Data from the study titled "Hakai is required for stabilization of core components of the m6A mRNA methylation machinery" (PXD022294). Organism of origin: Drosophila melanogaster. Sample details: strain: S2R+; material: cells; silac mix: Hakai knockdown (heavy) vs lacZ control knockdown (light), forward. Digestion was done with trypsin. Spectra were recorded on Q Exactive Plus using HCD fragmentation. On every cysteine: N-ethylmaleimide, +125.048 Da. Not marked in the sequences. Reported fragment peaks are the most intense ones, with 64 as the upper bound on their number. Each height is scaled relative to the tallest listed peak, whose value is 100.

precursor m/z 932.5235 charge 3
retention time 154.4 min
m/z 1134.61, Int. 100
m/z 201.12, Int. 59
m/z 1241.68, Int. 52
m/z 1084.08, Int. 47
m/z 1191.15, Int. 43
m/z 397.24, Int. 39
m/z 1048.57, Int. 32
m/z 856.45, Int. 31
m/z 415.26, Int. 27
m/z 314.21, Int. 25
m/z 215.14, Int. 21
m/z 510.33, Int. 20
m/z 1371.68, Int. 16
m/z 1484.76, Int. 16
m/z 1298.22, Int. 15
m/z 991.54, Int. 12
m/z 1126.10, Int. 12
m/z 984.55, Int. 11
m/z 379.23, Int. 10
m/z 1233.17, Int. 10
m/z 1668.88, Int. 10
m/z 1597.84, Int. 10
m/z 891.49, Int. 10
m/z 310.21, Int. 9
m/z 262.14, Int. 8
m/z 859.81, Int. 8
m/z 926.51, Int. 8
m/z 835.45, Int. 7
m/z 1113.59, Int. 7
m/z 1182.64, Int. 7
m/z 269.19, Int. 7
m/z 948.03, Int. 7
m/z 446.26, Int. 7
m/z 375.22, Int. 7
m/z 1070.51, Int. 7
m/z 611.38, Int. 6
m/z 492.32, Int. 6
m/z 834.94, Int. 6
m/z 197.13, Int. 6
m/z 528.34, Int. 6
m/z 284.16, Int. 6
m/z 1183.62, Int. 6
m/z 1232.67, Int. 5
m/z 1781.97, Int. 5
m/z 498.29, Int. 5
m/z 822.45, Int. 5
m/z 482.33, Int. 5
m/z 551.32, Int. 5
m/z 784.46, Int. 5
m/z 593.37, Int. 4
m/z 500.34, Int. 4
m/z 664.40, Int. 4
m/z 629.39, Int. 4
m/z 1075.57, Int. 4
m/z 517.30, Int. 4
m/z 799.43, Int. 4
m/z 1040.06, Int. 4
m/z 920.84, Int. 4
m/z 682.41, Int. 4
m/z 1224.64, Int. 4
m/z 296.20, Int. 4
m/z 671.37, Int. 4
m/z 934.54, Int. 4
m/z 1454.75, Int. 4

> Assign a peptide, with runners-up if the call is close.
SLLTLTANSLLALLEEEKPNQAAIDK (secure, 99%)

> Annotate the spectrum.
  1134.61 y21(2+)
  201.12 b2
  1241.68 y23(2+)
  1084.08 y20(2+)
  1191.15 y22(2+)
  397.24 b4-H2O
  1048.57 y19(2+)
  856.45 y8
  415.26 b4
  314.21 b3
  215.14 int. LT
  510.33 b5-H2O
  1371.68 y12
  1484.76 y13
  1298.22 y24(2+)
  991.54 y18(2+)
  1126.10 y21-NH3(2+)
  984.55 y9
  1233.17 y23-NH3(2+)
  1668.88 y15
  1597.84 y14
  891.49 y16(2+)
  262.14 y2
  926.51 p-H2O(3+)
  835.45 y15(2+)+i
  1113.59 y10
  1182.64 y22-NH3(2+)
  948.03 y17(2+)
  446.26 y4
  375.22 y3
  611.38 b6-H2O
  834.94 y15(2+)
  197.13 int. LT-H2O
  528.34 b5
  1232.67 y23-H2O(2+)
  1781.97 y16
  500.34 a5
  629.39 b6
  1075.57 y20-NH3(2+)
  517.30 y5
  799.43 y14(2+)
  1040.06 y19-NH3(2+)
  682.41 b7-H2O
  296.20 b3-H2O

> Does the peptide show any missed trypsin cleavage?
Zero missed sites.